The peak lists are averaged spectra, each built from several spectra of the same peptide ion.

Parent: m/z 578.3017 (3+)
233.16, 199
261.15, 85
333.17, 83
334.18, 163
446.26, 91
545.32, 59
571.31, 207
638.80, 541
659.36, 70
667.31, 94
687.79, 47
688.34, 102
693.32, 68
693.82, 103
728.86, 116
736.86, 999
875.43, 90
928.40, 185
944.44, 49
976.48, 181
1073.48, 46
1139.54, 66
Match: FIPVHYTSENVLEGK, very strong
Modifications: none; Calculated monoisotopic mass: 1731.8832 Da; Explained intensity: 75%
Assigned peaks: 736.86 [y13++] | 638.80 [y11++] | 233.16 [a2] | 976.48 [y9] | 334.18 [int(PVH)] | 688.34 [y12++] | 446.26 [y4] | 875.43 [y8] | 261.15 [b2] | 333.17 [y3] | 659.36 [y6] | 1139.54 [y10] | 545.32 [y5]

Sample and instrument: Biological source: Zea mays. Fragmentation type: CID.